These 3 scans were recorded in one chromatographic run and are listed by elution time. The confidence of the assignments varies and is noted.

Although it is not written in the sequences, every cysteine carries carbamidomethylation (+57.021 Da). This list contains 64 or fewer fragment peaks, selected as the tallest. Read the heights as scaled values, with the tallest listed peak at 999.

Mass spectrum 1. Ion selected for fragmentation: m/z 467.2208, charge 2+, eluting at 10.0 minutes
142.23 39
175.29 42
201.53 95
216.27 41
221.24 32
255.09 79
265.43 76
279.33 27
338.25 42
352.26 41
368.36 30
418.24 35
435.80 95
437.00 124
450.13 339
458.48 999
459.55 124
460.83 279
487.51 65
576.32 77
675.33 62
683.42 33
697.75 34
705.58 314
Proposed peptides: no peptide assigned

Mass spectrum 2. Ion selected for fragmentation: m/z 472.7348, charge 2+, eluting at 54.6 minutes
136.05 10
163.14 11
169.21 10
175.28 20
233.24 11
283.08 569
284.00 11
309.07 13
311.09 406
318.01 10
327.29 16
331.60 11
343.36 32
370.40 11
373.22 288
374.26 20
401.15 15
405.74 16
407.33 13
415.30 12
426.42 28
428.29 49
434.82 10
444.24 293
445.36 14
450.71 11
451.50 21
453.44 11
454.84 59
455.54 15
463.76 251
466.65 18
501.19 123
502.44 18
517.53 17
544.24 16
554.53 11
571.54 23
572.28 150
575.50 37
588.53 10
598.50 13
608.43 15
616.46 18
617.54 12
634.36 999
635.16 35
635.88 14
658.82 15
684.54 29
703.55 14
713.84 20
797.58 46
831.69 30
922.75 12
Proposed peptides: none found

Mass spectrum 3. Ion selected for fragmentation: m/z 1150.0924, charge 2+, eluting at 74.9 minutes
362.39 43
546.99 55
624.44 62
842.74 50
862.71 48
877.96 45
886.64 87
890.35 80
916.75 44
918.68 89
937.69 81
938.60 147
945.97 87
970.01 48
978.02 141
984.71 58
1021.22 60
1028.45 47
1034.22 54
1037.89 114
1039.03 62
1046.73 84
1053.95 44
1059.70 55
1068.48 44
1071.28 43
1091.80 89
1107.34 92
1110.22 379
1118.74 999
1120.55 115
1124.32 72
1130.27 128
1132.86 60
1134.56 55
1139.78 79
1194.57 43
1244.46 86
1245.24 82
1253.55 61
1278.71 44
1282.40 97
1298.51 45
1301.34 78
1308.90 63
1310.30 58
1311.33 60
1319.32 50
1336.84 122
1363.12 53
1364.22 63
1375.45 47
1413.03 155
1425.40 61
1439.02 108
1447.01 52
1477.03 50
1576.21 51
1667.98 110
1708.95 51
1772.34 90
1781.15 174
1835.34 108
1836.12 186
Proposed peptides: no peptide assigned

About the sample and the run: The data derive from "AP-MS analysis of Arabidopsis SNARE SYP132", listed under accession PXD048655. The biological material was derived from Arabidopsis thaliana. Digestion of the proteins employed trypsin. Instrument: LTQ Orbitrap Elite (fragmentation by CID). Low-resolution MS/MS; allow 0.5 m/z on fragment masses.